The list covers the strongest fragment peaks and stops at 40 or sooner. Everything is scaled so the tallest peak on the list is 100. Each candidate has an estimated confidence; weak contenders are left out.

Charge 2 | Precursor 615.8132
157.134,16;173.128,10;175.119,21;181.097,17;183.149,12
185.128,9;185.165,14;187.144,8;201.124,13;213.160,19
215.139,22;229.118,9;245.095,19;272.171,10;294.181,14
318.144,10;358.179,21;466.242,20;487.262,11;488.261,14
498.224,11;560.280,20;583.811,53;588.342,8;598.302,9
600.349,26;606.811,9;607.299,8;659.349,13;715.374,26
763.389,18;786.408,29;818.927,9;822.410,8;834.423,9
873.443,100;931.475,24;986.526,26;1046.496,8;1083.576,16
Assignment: M[Oxidation]PISADLTNPR (0.99)
Elemental formula: C51H87N15O18S; Cleavages seen: 9 of 10; Precursor neutral mass: 1229.612 Da; Order taken from the database: T8-N9
Peak labels: 873.443 y_8 | 583.811 parent-CH4SO^2 | 786.408 y_7 | 986.526 y_9 | 715.374 y_6 | 600.349 y_5 | 215.139 int. LT | 175.119 y_1 | 358.179 b_3 | 245.095 b_2 | 181.097 b_2-CH4SO | 1083.576 y_10 | 294.181 b_3-CH4SO | 201.124 int. IS | 487.262 y_4 | 272.171 y_2 | 173.128 int. IS-CO | 606.811 parent-H2O^2 | 229.118 int. DL | 187.144 int. LT-CO | 607.299 parent-NH3^2

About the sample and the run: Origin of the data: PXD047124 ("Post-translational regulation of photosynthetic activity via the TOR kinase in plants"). The sample material stems from Nicotiana benthamiana. Conditions of this sample: material: leaf; treatment: biotin labelling; extract: streptavidin enrichment of biotinylated proteins. Proteins were subjected to digestion with trypsin. Instrument: Q Exactive (fragmentation by HCD).